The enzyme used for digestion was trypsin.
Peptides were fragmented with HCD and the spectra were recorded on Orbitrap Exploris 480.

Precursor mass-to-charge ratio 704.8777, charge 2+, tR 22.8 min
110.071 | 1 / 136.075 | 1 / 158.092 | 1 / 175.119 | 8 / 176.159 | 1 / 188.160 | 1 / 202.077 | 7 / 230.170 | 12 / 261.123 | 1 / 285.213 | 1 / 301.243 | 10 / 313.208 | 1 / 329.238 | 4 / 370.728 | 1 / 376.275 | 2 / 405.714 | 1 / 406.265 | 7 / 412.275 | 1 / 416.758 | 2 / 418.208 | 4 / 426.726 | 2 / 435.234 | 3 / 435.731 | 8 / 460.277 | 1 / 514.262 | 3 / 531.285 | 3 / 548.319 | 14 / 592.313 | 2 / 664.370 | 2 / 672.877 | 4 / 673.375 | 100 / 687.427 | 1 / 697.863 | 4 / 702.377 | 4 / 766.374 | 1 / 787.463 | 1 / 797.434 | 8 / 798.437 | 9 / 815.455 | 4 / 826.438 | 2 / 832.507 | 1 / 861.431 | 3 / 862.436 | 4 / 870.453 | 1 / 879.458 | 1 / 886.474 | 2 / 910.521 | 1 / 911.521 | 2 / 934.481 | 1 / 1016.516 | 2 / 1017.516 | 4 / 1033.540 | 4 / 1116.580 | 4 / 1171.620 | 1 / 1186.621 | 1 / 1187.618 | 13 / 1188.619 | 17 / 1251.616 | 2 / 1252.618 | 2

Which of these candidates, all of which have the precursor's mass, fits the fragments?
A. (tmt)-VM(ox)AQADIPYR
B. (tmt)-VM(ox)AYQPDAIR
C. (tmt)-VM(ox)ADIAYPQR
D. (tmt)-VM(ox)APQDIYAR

Answer A: (tmt)-VM(ox)AQADIPYR.

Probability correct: 0.99
Peak annotations:
136.075	Y immonium
158.092	y1-NH3+
175.119	y1+
230.170	whole tag
301.243	a1+
329.238	b1+
412.275	b2-CH4SO+
418.208	y3-NH3+
435.234	y3+
548.319	y4+
672.877	p-CH4SO++
797.434	b6-CH4SO+
861.431	b6+
862.436	y7+
910.521	b7-CH4SO+
1016.516	y9-CH4SO+